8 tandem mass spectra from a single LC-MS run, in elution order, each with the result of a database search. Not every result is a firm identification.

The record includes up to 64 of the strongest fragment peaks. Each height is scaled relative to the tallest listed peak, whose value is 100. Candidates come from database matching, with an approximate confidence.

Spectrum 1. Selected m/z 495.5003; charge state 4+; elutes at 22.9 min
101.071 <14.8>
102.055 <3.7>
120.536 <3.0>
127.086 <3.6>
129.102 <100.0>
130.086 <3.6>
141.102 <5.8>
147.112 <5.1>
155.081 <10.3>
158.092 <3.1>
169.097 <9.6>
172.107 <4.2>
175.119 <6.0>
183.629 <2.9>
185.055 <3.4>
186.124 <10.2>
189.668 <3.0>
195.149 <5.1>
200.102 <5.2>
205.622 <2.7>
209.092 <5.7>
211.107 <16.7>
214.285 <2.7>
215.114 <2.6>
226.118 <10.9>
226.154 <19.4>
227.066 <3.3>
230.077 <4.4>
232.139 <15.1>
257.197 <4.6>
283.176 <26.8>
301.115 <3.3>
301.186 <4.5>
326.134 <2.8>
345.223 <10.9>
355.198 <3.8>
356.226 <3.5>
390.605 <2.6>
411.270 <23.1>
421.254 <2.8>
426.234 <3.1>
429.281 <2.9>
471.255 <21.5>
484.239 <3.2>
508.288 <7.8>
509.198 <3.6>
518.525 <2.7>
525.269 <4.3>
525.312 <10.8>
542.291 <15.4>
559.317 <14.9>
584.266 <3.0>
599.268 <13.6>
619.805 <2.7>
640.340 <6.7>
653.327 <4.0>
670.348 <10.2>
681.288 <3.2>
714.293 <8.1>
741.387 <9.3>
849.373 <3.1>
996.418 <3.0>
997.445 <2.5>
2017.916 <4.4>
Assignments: 101.071 immonium Q, 102.055 immonium E, 129.102 y1-H2O, 130.086 y1-NH3, 147.112 y1, 186.124 y2-H2O, 283.176 y3-H2O, 301.186 y3, 356.226 b3, 411.270 y4-H2O, 429.281 y4, 471.255 b4, 525.269 b5-NH3, 542.291 b5, 619.805 y11++, 640.340 y6, 653.327 b6-NH3, 670.348 b6, 741.387 b7, 996.418 y9-NH3
Interpretation: KLNDAQAPKEEDN[-17.0265]NKPGK
Reliability: tentative, 40%
Alternative assignments: KLNDAQAPKEEDNN[-17.0265]KPGK - doubtful, 35%; another sequence or form - doubtful, 25%
Too few site-determining ions to place the modification firmly.

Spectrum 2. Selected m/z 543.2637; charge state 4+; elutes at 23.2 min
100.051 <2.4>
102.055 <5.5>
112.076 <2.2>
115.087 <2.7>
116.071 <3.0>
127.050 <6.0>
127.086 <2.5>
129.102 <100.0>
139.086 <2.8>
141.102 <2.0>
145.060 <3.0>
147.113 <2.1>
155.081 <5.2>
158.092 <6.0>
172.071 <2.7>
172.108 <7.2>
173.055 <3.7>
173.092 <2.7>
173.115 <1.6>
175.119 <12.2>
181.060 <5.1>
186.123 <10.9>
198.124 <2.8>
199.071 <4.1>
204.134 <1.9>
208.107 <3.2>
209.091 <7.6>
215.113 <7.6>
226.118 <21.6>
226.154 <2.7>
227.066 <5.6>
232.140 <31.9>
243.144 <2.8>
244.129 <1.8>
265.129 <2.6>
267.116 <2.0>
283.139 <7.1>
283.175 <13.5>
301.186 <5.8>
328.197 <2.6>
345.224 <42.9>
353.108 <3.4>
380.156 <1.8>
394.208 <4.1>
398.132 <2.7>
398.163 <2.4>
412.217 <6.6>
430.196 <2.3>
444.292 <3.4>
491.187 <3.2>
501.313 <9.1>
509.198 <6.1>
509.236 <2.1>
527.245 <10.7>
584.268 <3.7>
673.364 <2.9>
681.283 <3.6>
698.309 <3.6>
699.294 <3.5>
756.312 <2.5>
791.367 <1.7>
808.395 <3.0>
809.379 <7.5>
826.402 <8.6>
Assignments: no ion series assigned
Interpretation: no reliable match

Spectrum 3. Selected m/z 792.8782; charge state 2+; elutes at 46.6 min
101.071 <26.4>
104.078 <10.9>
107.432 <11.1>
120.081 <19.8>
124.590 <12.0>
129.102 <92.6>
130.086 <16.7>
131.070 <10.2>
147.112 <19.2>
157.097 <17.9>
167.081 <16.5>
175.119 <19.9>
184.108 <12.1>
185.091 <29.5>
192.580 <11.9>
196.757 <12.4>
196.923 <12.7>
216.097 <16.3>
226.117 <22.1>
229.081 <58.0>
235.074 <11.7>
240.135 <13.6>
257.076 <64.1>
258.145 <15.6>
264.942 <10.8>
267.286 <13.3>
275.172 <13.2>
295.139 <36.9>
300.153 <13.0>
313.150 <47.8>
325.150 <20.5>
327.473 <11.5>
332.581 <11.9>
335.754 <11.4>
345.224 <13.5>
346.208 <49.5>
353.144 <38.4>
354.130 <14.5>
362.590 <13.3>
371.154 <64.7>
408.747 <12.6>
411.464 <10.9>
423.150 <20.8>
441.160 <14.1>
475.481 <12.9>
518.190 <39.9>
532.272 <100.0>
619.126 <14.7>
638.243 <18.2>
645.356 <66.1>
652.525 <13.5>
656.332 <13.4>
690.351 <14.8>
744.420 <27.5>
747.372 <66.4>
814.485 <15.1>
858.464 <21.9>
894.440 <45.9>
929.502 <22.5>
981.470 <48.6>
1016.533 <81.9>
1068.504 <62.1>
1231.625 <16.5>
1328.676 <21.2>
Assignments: 101.071 immonium Q, 129.102 y1-H2O, 130.086 y1-NH3, 147.112 y1, 229.081 a2, 257.076 b2, 258.145 y2-NH3, 275.172 y2, 295.139 internal-PSQ-H2O, 300.153 internal-LGE, 313.150 internal-PSQ, 346.208 y3, 354.130 b3, 423.150 b4-H2O, 441.160 b4, 532.272 y5, 638.243 b6-H2O, 645.356 y6, 656.332 y13-NH3++, 744.420 y7, 858.464 y8, 929.502 y9, 1016.533 y10, 1231.625 y12, 1328.676 y13
Interpretation: [+26.0157]-DDPSQSANVLGEAQK
Reliability: fairly confident, 90%
Alternative assignments: none close
Calculated mass: 1583.7427 Da | Intensity explained: 52%

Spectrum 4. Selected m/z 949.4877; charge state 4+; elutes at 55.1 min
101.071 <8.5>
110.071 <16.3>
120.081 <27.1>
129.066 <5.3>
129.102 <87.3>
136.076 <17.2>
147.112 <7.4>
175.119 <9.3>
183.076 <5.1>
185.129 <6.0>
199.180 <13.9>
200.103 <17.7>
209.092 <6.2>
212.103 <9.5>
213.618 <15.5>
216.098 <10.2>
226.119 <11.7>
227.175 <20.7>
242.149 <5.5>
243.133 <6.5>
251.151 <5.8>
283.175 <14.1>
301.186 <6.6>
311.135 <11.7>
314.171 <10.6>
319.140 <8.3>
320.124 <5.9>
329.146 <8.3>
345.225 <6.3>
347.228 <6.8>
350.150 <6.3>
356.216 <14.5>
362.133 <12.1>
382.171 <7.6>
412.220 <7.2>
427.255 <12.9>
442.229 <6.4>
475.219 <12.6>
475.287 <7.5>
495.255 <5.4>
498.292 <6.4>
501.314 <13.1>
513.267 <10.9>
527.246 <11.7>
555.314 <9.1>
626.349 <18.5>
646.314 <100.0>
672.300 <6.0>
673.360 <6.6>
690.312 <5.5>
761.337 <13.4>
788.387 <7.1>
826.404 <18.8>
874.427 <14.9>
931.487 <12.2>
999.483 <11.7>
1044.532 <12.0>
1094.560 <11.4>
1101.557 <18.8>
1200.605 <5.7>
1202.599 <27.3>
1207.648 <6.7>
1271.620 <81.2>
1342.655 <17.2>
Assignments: no ion series assigned
Interpretation: no confident match

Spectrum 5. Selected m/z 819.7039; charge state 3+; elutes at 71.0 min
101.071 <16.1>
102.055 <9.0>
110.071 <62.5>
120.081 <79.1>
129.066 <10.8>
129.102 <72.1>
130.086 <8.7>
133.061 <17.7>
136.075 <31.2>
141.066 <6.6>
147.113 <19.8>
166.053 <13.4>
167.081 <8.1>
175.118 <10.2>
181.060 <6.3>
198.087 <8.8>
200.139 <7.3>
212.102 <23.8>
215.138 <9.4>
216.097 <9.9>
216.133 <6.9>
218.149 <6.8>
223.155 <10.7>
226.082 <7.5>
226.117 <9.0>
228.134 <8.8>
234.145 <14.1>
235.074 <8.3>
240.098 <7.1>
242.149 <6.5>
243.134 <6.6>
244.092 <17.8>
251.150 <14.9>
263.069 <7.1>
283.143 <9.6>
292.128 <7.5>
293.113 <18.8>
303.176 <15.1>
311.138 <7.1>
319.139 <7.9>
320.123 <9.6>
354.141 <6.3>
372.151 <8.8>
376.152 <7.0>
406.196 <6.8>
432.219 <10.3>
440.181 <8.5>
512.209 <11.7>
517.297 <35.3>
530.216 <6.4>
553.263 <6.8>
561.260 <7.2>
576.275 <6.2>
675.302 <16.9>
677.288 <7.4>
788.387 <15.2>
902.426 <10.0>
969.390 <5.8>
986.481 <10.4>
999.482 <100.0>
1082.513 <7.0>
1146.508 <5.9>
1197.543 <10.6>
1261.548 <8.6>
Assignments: 101.071 immonium Q, 102.055 immonium E, 120.081 immonium F, 136.075 immonium Y, 175.118 y1, 200.139 internal-NL-CO, 212.102 internal-PN, 215.138 internal-EI-CO, 216.097 a2, 226.082 b2-H2O, 228.134 internal-NL, 235.074 internal-N[+0.9840]M[+15.9949]-CO, 243.134 internal-EI, 244.092 b2, 263.069 internal-N[+0.9840]M[+15.9949], 283.143 internal-FY-CO, 293.113 internal-YE, 303.176 y2, 311.138 internal-FY, 354.141 b3-H2O, 372.151 b3, 376.152 internal-LN[+0.9840]M[+15.9949], 406.196 internal-YEI, 432.219 y3, 440.181 internal-FYE, 512.209 b5-H2O, 530.216 b5, 553.263 internal-FYEI, 561.260 y4, 675.302 y5, 677.288 b6, 788.387 y6, 902.426 y7, 969.390 b8, 999.482 y8, 1082.513 y9-CH4SO, 1146.508 y9, 1197.543 y10-CH4SO, 1261.548 y10
Interpretation: DQQSAFYEILN[+0.9840]M[+15.9949]PNLNEEQR with an M+1 precursor
Reliability: fairly confident, 90%
Alternative assignments: none close
Calculated mass: 2455.0962 Da | Intensity explained: 60%

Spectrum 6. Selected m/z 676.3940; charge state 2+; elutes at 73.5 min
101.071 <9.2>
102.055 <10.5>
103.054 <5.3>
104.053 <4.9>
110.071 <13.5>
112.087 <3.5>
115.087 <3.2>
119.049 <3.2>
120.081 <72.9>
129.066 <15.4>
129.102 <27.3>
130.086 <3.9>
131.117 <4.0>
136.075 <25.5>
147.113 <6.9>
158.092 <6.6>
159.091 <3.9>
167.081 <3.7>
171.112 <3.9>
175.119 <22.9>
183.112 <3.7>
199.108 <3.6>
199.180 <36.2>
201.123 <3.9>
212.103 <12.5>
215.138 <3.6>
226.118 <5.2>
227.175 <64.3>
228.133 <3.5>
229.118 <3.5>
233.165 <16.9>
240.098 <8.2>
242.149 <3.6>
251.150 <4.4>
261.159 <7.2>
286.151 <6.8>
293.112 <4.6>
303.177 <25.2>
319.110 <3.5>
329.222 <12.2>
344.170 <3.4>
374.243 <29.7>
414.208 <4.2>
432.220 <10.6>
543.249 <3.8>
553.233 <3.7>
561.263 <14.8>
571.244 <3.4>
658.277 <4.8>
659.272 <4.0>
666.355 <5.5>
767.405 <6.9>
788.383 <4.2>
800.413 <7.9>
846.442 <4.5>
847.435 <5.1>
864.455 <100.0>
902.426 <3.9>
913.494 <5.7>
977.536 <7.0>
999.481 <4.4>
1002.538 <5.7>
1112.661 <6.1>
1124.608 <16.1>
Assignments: 112.087 immonium R-NH3, 120.081 immonium F, 158.092 y1-NH3, 171.112 internal-GI, 175.119 y1, 199.108 internal-PT, 199.180 a2, 227.175 b2, 233.165 internal-LF-CO, 261.159 internal-LF, 374.243 b3, 666.355 y6, 767.405 y7, 846.442 y8-H2O, 847.435 y8-NH3, 864.455 y8, 977.536 y9, 1124.608 y10
Interpretation: ILFIPTSSGIFR with an M+1 precursor
Reliability: confident, 99%
Alternative assignments: none close
Calculated mass: 1349.7707 Da | Intensity explained: 55%

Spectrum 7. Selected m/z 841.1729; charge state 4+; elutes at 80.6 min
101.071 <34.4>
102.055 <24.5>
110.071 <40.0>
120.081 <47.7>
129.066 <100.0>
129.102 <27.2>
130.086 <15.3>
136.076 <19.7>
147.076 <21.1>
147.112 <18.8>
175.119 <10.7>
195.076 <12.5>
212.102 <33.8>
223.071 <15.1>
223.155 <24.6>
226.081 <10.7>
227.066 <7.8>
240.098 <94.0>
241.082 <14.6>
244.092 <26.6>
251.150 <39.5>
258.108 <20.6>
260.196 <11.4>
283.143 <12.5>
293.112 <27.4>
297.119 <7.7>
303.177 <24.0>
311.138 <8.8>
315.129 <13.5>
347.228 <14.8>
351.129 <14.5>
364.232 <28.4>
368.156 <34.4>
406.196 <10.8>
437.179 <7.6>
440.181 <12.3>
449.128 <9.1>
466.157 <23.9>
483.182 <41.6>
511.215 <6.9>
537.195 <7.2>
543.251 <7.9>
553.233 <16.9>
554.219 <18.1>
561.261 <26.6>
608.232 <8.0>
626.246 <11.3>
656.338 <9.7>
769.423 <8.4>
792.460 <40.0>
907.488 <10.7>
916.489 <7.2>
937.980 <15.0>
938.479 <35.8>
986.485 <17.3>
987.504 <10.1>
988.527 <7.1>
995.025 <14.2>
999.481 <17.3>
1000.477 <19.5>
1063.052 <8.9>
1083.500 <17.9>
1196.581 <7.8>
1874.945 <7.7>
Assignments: 101.071 immonium Q, 102.055 a1, 110.071 immonium H, 120.081 immonium F, 129.102 y1-H2O, 130.086 y1-NH3, 136.076 immonium Y, 147.112 y1, 240.098 b2-H2O, 241.082 b2-NH3, 258.108 b2, 260.196 y2, 347.228 y3, 364.232 internal-ILH, 368.156 b3-H2O, 406.196 internal-YEI, 440.181 internal-FYE, 483.182 b4-NH3, 511.215 internal-AFYE, 543.251 internal-EEQR, 553.233 b5-H2O, 554.219 b5-NH3, 792.460 y7, 907.488 y8, 937.980 y16++, 938.479 y16++ isotope, 1063.052 y18++, 1874.945 y16
Interpretation: EQQNAFYEILHLPNLTEEQRN[+0.9840]GFIQSLK with an M+1 precursor
Reliability: tentative, 50%
Alternative assignments: EQQN[+0.9840]AFYEILHLPNLTEEQRN[+0.9840]GFIQSLK - doubtful, 30%; EQQNAFYEILHLPN[+0.9840]LTEEQRN[+0.9840]GFIQSLK - doubtful, 5%; another sequence or form - doubtful, 15%

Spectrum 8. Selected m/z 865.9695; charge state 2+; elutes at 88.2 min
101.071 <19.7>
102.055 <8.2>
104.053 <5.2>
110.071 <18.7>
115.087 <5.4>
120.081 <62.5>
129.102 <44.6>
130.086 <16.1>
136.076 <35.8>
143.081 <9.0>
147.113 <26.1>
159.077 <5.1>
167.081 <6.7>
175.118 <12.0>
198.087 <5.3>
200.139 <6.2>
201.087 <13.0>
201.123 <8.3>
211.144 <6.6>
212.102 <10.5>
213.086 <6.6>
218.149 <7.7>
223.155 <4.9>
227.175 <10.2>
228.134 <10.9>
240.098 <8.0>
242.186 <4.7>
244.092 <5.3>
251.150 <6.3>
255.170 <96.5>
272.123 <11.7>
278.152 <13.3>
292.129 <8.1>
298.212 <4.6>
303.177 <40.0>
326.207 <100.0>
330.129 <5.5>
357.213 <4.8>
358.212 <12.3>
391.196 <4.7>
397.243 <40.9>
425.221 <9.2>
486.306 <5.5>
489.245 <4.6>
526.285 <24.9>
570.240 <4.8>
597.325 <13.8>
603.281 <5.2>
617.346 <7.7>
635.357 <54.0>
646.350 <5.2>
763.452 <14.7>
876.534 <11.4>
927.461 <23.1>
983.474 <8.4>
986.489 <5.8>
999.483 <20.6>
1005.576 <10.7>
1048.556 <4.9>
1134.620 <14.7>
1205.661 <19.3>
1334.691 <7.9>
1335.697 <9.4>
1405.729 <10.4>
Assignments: 102.055 immonium E, 104.053 immonium M, 115.087 internal-AA-CO, 120.081 immonium F, 129.102 y1-H2O, 130.086 y1-NH3, 143.081 internal-AA, 147.113 y1, 201.087 internal-AE, 211.144 internal-PL, 227.175 a2, 242.186 internal-LK, 255.170 b2, 272.123 internal-AAE, 278.152 y2, 298.212 a3, 326.207 b3, 330.129 internal-EAE, 358.212 internal-PLF, 397.243 b4, 425.221 y3, 486.306 internal-KPLF, 526.285 b5, 597.325 b6, 635.357 y5, 763.452 y6, 876.534 y7, 1005.576 y8, 1134.620 y9, 1205.661 y10, 1334.691 y11, 1335.697 y11 isotope, 1405.729 y12
Interpretation: [+27.9949]-LLAAEAEELKPLFMK
Reliability: fairly confident, 90%
Alternative assignments: none close
Calculated mass: 1729.9324 Da | Intensity explained: 68%

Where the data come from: This sample is of Mus musculus origin. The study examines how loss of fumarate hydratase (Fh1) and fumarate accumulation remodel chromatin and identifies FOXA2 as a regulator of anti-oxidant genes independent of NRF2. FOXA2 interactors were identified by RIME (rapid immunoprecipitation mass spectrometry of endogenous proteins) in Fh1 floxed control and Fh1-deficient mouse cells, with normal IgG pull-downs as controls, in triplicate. Experimental condition: strain: Fh1fl/fl cell line; material: cells; genotype: wild type (Fh1 floxed); time: 48 hours culture; extract: RIME immunoprecipitation, on-bead tryptic digest. Digestion of the proteins employed trypsin. Instrument and fragmentation method: Q Exactive HF, HCD.